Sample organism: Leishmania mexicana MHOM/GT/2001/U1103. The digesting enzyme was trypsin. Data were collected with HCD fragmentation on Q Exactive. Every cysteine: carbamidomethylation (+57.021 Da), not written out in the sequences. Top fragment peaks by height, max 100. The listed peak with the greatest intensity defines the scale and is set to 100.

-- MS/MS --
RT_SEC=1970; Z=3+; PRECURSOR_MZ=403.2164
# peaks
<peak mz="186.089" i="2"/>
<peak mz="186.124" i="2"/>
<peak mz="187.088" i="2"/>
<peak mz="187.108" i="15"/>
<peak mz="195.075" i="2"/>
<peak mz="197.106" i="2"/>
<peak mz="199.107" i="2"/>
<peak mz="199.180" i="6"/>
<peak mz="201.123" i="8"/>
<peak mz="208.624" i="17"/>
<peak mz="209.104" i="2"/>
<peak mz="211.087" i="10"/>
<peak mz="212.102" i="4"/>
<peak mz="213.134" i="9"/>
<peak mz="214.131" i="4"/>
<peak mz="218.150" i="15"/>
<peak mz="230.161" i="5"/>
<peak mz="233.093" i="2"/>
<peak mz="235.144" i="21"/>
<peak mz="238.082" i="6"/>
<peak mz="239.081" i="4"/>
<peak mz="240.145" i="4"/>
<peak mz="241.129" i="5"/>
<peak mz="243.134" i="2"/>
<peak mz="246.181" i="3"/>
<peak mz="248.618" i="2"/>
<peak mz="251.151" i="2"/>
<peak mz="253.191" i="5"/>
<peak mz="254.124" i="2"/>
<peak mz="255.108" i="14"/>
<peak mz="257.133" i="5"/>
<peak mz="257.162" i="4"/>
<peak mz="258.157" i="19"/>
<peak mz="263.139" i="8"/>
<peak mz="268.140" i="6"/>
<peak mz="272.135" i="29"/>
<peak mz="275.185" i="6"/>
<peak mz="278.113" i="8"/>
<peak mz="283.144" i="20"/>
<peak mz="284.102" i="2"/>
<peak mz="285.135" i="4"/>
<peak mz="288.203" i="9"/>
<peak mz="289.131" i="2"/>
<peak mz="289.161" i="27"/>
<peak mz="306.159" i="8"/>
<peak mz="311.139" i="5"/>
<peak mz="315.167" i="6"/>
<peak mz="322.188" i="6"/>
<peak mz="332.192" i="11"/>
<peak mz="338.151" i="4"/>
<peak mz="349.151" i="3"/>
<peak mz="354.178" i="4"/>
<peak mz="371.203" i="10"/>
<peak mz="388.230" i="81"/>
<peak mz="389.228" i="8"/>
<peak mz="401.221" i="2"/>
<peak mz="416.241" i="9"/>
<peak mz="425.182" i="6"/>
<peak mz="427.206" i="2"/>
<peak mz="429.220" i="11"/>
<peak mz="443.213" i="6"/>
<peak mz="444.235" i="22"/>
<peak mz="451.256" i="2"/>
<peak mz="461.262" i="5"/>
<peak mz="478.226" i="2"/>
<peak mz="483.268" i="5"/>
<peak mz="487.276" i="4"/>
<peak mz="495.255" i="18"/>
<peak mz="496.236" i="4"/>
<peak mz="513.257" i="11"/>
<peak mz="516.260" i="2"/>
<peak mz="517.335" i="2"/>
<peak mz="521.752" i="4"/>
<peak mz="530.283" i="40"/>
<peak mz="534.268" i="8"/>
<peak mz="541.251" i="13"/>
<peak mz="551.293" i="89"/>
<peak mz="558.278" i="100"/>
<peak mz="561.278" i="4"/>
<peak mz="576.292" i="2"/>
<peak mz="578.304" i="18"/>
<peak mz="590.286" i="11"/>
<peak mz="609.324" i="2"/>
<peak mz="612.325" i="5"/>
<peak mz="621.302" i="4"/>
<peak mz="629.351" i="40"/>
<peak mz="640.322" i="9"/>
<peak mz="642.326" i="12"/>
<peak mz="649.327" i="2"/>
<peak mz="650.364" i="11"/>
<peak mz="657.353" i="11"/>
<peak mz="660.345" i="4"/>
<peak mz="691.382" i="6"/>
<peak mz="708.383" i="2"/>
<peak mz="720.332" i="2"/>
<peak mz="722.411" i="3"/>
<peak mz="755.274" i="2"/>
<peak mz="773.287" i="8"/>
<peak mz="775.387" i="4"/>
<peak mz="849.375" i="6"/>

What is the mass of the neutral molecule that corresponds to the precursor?
It comes to 1206.627 Da, via (m/z − 1.00728) × 3.

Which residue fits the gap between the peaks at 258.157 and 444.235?
The difference is 186.078, which corresponds to tryptophan (W), residue mass 186.079.

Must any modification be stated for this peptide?
No.

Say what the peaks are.
230.161: a2, 235.144: int(VY-CO), 240.145: b2-H2O, 241.129: b2-NH3, 258.157: b2, 263.139: int(VY), 272.135: y2-NH3, 289.161: y2, 371.203: y3-NH3, 388.230: y3, 416.241: a3, 427.206: b3-NH3, 444.235: b3, 530.283: a4, 534.268: y4-NH3, 541.251: b4-NH3, 551.293: y4, 558.278: b4, 629.351: a5, 640.322: b5-NH3, 650.364: y5, 657.353: b5

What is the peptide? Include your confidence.
RTWNVYVNR (0.99)

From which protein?
Histone H2B (LMXM_09_1340, E9AMY6), residues 19 to 27.